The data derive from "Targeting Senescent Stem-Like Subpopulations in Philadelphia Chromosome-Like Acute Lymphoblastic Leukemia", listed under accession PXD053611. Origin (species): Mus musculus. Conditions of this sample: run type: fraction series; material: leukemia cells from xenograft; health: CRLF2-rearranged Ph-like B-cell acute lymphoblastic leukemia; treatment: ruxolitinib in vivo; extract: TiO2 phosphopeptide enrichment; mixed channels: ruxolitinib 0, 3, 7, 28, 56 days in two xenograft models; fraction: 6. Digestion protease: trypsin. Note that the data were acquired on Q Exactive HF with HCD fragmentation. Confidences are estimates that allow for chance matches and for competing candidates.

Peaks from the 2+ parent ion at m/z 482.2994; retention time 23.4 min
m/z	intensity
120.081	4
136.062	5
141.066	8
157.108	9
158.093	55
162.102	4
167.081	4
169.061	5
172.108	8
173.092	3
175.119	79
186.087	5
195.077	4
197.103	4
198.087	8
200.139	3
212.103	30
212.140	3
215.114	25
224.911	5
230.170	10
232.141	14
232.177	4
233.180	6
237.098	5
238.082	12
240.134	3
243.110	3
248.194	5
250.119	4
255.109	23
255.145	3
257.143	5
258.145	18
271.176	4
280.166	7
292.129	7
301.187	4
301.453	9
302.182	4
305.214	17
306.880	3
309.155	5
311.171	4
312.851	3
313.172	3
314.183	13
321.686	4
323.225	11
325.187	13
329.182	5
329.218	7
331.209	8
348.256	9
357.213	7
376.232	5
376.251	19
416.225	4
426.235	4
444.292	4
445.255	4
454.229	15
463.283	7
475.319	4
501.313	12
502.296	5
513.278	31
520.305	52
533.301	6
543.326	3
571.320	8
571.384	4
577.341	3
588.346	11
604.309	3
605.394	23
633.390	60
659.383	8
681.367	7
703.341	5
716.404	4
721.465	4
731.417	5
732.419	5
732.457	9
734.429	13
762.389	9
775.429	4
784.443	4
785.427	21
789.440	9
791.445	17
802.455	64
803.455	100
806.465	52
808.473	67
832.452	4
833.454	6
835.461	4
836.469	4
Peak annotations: y(1)-H2O (157.11) | y(1)-NH3 (158.09) | y(1) (175.12) | y(2)-NH3 (215.11) | y(2) (232.14) | SGL-H2O internal (240.13) | SGL internal (258.15) | cleaved tag (305.21) | y(3)-NH3 (314.18) | y(3) (331.21) | a(1) (348.26) | SGLV internal (357.21) | b(1) (376.25) | y(4) (444.29) | b(2) (463.28) | y(5) (501.31) | b(3)-H2O (502.30) | b(3) (520.31) | y(6)-NH3 (571.32) | y(6) (588.35) | a(4) (605.39) | b(4) (633.39) | b(5) (732.46)
Call: (tmtpro)-ASGLVGR, 0.45; or (tmtpro)-SAGLVGR, 0.30; or none of these, 0.25
These differ by one swap of neighbours.
Precursor neutral mass: 962.584 Da